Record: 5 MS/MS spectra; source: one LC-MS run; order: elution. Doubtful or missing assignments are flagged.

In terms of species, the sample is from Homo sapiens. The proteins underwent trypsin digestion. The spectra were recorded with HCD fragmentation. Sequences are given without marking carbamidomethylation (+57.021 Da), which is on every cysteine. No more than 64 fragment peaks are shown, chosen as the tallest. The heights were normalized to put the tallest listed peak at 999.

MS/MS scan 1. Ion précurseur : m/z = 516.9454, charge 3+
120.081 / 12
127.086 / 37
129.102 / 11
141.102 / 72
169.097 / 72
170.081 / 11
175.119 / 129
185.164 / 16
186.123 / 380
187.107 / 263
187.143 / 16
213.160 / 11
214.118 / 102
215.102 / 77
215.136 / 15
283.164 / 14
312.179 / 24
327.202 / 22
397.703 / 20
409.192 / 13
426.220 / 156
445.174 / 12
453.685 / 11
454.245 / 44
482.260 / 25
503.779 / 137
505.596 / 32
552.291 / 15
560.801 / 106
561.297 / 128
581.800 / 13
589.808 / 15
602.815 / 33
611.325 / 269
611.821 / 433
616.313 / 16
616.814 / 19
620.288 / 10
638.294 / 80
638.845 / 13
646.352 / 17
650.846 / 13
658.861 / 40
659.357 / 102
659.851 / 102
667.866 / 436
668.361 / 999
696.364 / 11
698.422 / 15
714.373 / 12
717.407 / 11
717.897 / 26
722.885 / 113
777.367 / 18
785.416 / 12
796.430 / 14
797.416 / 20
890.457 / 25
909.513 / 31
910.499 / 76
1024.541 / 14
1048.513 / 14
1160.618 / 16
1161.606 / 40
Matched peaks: y1 at 175.119, y2 at 312.179, y3 at 426.220, y5 at 638.294, y6 2+ at 397.703, y7 2+ at 454.245, y8 2+ at 503.779, y9 2+ at 561.297, y10 2+ at 611.821, y11 2+ at 668.361, y12 2+ at 717.897, b2 at 214.118, b3 at 327.202, y3-NH3 at 409.192, y5-H2O at 620.288, y6-NH3 at 777.367, y7-NH3 at 890.457, y9-H2O 2+ at 552.291, y10-H2O 2+ at 602.815, y11-H2O 2+ at 659.357, y11-NH3 2+ at 659.851, a2 at 186.123, internal VL-CO at 185.164, internal N[+0.9840]V-CO at 187.107, internal VL at 213.160, internal N[+0.9840]V at 215.102
Best match: NVLTN[+0.9840]VLRPDNHR [85%]; else N[+0.9840]VLTNVLRPDNHR [10%]
Too few site-determining ions to place the modification firmly.
Modified residues: deamidation on N5 | From protein: Partitioning defective 6 homolog beta (PARD6B, Q9BYG5) | Measured neutral mass: 1547.814 Da

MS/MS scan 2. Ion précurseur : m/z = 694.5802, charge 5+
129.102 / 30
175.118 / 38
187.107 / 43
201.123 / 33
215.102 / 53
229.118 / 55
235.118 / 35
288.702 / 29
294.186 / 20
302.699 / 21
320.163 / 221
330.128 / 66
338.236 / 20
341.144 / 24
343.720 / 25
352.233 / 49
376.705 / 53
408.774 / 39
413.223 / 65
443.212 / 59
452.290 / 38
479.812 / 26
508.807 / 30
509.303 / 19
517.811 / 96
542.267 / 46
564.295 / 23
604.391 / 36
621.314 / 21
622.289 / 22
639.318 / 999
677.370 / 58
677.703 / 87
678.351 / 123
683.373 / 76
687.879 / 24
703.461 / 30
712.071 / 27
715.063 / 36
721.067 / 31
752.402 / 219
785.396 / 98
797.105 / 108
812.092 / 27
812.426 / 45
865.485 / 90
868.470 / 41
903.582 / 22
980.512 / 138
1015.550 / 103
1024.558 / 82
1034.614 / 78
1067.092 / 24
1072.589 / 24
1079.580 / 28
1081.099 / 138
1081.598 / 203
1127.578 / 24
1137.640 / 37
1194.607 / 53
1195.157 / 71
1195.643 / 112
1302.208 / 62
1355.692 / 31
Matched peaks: y1 at 175.118, y3 at 413.223, y4 at 542.267, y5 at 639.318, y5 2+ at 320.163, y6 at 752.402, y6 2+ at 376.705, y7 at 865.485, y8 at 980.512, y9 at 1079.580, y10 at 1194.607, y21 3+ at 812.092, b2 2+ at 129.102, b5 at 604.391, b5 2+ at 302.699, b6 at 703.461, b6 2+ at 352.233, b7 2+ at 408.774, b8 at 903.582, b8 2+ at 452.290, b9 at 1034.614, b9 2+ at 517.811, b12 2+ at 687.879, b18 2+ at 1024.558, b18 3+ at 683.373, b19 2+ at 1081.099, b19 3+ at 721.067, b20 2+ at 1137.640, b21 2+ at 1195.157, b21 3+ at 797.105, b23 2+ at 1302.208, b23 3+ at 868.470, y5-H2O at 621.314, y5-NH3 at 622.289, b5-NH3 2+ at 294.186, b6-NH3 2+ at 343.720, b9-H2O 2+ at 508.807, b9-NH3 2+ at 509.303, b18-H2O 2+ at 1015.550, b19-NH3 2+ at 1072.589, internal VS at 187.107, internal IS at 201.123, internal DV at 215.102, internal ID at 229.118, internal PH at 235.118, internal DVD at 330.128, internal PQD at 341.144, internal IDVD at 443.212, y21 3+ isotope at 812.426, b19 2+ isotope at 1081.598
Best match: KKPHIVISMPQDFRPVSSIIDVDILPETHR via the M+1 peak [90%]
Modified residues: none | From protein: Partitioning defective 6 homolog beta (PARD6B, Q9BYG5) | Measured neutral mass: 3467.865 Da (M+1 peak)

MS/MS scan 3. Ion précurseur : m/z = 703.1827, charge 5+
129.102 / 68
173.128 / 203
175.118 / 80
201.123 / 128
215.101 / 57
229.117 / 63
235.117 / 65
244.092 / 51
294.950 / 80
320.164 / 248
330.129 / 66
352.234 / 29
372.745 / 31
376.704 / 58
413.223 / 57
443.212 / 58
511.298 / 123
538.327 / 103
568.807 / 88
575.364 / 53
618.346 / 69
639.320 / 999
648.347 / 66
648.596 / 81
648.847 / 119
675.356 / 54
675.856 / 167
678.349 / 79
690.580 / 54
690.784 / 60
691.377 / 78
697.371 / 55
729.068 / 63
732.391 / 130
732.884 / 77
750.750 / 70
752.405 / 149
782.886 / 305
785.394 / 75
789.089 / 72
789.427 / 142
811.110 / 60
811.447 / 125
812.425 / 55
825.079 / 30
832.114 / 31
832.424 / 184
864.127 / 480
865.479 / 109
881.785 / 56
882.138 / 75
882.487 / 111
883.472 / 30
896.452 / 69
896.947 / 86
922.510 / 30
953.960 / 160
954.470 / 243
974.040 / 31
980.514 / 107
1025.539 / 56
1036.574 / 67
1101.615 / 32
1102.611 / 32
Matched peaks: y1 at 175.118, y8 2+ at 511.298, y9 2+ at 568.807, y10 2+ at 618.346, y11 2+ at 675.856, y12 2+ at 732.391, y17 2+ at 974.040, y19 3+ at 750.750, y20 3+ at 789.089, y22 3+ at 864.127, b5 at 575.364, b8 at 922.510, internal DVD at 330.129, internal IDVD at 443.212, y20 3+ isotope at 789.427
Best match: KPHIVISM[+15.9949]PQDFRPVSSIIDVDILPETHRR [90%]
Modified residues: oxidation on M8 | From protein: Partitioning defective 6 homolog beta (PARD6B, Q9BYG5) | Measured neutral mass: 3510.877 Da

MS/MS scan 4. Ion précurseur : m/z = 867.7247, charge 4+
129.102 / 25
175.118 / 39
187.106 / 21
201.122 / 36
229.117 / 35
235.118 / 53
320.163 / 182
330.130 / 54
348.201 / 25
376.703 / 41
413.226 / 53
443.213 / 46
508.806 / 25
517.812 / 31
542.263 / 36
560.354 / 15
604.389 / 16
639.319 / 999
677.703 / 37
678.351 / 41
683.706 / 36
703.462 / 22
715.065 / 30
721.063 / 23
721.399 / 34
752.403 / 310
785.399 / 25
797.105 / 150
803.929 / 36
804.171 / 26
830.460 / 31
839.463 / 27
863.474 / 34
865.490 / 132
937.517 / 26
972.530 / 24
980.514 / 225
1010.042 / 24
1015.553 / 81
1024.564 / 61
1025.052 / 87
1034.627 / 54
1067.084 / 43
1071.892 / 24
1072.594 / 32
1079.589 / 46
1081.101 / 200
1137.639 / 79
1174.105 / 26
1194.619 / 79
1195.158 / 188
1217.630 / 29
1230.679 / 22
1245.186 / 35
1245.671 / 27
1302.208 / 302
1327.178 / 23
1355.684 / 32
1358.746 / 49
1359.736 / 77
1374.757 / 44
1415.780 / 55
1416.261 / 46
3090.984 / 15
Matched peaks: y1 at 175.118, y3 at 413.226, y4 at 542.263, y5 at 639.319, y5 2+ at 320.163, y6 at 752.403, y6 2+ at 376.703, y7 at 865.490, y8 at 980.514, y9 at 1079.589, y10 at 1194.619, y21 2+ at 1217.630, b2 2+ at 129.102, b5 at 604.389, b6 at 703.462, b9 at 1034.627, b9 2+ at 517.812, b12 at 1374.757, b14 2+ at 839.463, b16 2+ at 937.517, b18 2+ at 1024.564, b19 2+ at 1081.101, b19 3+ at 721.063, b20 2+ at 1137.639, b21 2+ at 1195.158, b21 3+ at 797.105, b23 2+ at 1302.208, b24 2+ at 1358.746, b9-H2O 2+ at 508.806, b14-H2O 2+ at 830.460, b17-NH3 2+ at 972.530, b18-H2O 2+ at 1015.553, b19-NH3 2+ at 1072.594, precursor-NH3 4+ at 863.474, internal VS at 187.106, internal IS at 201.122, internal ID at 229.117, internal PH at 235.118, internal DVD at 330.130, internal PHI at 348.201, internal IDVD at 443.213, internal PHIVI at 560.354, b19 3+ isotope at 721.399
Best match: KKPHIVISMPQDFRPVSSIIDVDILPETHR [99%]
Modified residues: none | From protein: Partitioning defective 6 homolog beta (PARD6B, Q9BYG5) | Measured neutral mass: 3466.870 Da

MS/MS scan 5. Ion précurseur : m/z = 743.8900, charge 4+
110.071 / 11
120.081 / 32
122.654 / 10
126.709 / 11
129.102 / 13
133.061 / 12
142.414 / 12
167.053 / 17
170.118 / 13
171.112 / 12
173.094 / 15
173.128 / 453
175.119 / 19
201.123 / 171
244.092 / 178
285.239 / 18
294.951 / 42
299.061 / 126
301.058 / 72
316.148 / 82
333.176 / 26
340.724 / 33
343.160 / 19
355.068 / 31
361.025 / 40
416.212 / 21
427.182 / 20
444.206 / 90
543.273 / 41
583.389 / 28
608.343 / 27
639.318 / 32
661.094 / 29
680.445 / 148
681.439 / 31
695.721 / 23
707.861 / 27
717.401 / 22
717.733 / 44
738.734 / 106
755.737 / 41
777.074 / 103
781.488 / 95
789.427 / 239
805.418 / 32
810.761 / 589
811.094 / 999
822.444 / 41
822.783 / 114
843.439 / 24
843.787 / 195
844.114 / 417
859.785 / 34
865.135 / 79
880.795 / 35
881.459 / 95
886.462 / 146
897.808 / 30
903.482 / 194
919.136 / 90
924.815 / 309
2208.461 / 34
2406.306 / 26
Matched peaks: y1 at 175.119, y16 3+ at 608.343, y19 3+ at 738.734, y20 3+ at 777.074, y21 3+ at 810.761, y22 3+ at 843.787, y23 3+ at 886.462, y24 3+ at 924.815, b2 at 201.123, b3 at 316.148, b4 at 444.206, b5 at 543.273, b4-NH3 at 427.182, a2 at 173.128, a4 at 416.212, internal DQV at 343.160, y21 3+ isotope at 811.094, y22 3+ isotope at 844.114
Best match: SLDQVTDMM[+15.9949]IANSRNLIITVRPANQR [45%]; else SLDQVTDM[+15.9949]MIANSRNLIITVRPANQR [45%]
Too few site-determining ions to place the modification firmly.
From protein: Partitioning defective 6 homolog beta (PARD6B, Q9BYG5) | Measured neutral mass: 2971.531 Da